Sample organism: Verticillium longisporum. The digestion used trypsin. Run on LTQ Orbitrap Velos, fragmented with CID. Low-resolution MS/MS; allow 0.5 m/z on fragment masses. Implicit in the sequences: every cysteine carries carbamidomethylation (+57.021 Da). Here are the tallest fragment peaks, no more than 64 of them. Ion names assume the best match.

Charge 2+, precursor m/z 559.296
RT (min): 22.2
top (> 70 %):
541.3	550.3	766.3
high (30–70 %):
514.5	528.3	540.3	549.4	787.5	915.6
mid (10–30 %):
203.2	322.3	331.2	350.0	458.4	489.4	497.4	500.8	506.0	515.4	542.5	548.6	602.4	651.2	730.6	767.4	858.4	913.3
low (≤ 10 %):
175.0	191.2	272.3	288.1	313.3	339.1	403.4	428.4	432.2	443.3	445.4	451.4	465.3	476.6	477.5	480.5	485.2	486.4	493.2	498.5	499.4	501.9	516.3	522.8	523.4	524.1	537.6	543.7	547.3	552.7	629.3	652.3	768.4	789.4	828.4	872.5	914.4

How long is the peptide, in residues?
A total of 13 residues.

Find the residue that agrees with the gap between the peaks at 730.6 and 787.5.
Between the peaks lies a gap of 56.9, matching glycine (G), for which the residue mass is 57.0.

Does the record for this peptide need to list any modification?
No.

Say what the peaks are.
432.2 y4, 489.4 y5 +G, 602.4 y6 +I, 730.6 y8 +GA, 787.5 y9 +G, 915.6 y11 +GA, 458.4 y11^2+, 203.2 b2 +TT, 331.2 b4 +GA, 445.4 b6 +GG, 629.3 b8 +AI, 313.3 b4-H2O, 175.0 a2, 858.4 b11 or y10, 550.3 parent-H2O^2+

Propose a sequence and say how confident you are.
{"TTGAGGAIGGDLK": 0.99}